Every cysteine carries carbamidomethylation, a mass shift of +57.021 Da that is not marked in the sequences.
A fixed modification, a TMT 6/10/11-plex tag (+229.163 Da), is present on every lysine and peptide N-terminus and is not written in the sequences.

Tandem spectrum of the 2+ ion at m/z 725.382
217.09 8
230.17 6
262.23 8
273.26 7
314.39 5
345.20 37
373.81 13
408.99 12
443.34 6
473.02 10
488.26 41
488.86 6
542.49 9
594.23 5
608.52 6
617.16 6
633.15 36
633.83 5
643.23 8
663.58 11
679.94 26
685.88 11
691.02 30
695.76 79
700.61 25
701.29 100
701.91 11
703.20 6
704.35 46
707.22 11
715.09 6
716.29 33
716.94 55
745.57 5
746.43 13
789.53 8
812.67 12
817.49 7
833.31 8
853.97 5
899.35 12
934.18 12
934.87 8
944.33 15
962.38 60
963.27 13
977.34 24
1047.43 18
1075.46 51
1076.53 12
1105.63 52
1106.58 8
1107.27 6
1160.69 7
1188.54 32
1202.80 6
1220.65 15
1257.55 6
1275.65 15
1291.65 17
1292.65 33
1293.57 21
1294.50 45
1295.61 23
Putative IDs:
1) DQCISELISR: very high
Mods: only the fixed ones
Formula: C57[13C]4H105N16[15N]O21S
Calculated monoisotopic mass: 1448.7496 Da
Bond coverage: 9 of 9
Measured neutral mass: 1448.749 Da
Residues the ladder does not order: none
Fragment ions: 262.23 y2+ | 488.26 y4+ | 617.16 y5+ | 704.35 y6+ | 817.49 y7+ | 977.34 y8+ | 1105.63 y9+ | 345.20 b1+ | 633.15 b3+ | 746.43 b4+ | 833.31 b5+ | 962.38 b6+ | 1075.46 b7+ | 1188.54 b8+ | 1275.65 b9+ | 944.33 b6-H2O+ | 1257.55 b9-H2O+ | 716.29 precursor-H2O++ | 963.27 b6+ isotope | 1076.53 b7+ isotope | 1106.58 y9+ isotope

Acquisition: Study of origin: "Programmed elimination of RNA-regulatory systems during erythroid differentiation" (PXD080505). The study covers Homo sapiens and Mus musculus. Sample details: material: sorted blood reticulocytes; method: TMT multiplexed, SPS-MS3 with FAIMS; fraction: BPRP fraction 01. The protease used was trypsin. Fragmentation was carried out by CID. The fragment scans are low resolution (about ±0.5 m/z).